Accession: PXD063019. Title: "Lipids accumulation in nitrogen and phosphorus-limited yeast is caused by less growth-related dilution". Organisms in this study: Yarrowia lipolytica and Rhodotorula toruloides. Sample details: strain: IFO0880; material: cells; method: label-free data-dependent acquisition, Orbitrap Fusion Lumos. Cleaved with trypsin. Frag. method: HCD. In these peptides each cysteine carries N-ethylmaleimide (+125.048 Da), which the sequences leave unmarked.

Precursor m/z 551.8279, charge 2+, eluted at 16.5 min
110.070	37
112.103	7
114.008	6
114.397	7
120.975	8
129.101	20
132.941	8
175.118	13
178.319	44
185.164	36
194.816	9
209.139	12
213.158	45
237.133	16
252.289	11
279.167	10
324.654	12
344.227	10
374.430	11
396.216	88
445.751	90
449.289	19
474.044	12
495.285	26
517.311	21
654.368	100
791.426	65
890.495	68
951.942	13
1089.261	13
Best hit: IVVHHQITR
P(correct): 99%
Other candidates: none in contention
PTMs: none | Formula: C49H83N17O12 | Calculated mass: 1101.6407 Da | Error: +0.5 ppm | Neutral mass: 1101.641 Da | Order not fixed by the main ion series: Q6-T8
What each peak is:
mz,ion
110.070,Imm-H
175.118,y1
185.164,a2
209.139,VH-CO internal
213.158,b2
237.133,VH internal
396.216,y6²⁺
445.751,y7²⁺
449.289,b4
495.285,y8²⁺
517.311,y4
654.368,y5
791.426,y6
890.495,y7